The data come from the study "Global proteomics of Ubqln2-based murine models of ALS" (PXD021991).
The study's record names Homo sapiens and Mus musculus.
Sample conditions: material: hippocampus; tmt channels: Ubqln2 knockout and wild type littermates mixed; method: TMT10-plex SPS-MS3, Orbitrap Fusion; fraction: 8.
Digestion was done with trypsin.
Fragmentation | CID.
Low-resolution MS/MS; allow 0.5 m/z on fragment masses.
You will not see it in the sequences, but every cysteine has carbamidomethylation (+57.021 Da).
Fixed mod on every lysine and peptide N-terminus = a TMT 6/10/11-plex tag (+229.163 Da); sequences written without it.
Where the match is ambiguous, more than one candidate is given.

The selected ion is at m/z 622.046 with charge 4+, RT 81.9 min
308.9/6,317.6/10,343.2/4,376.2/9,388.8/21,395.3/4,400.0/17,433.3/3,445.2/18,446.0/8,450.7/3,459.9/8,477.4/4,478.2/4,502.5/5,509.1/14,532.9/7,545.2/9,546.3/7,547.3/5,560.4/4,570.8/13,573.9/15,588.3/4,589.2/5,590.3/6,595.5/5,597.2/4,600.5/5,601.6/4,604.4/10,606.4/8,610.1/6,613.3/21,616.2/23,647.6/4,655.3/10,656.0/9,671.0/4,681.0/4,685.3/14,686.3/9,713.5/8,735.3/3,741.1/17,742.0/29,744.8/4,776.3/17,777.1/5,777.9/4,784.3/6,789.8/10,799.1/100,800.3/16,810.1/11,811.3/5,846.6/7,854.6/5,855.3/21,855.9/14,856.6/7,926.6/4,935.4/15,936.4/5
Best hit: TTLACLN(+0.98)GDYEVEPGHGHER 0.90
Formula: C102[13C]4H162N29[15N]O37S
Theoretical neutral mass: 2484.1542 Da
Bonds covered: 9 of 19
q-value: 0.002
Protein match: Adenylate cyclase type 1 (Adcy1, O88444)
Taxon: Mus musculus
Residues whose order the peaks leave open: T1-T2, G8-D9, V12-R20
Peak identities: 509.1 y9²⁺, 545.2 b3, 570.8 y15³⁺, 573.9 y10²⁺, 616.2 b4, 655.3 y11²⁺, 685.3 y18³⁺, 741.1 y13²⁺, 776.3 b5, 799.1 y14²⁺, 855.3 y15²⁺, 935.4 y16²⁺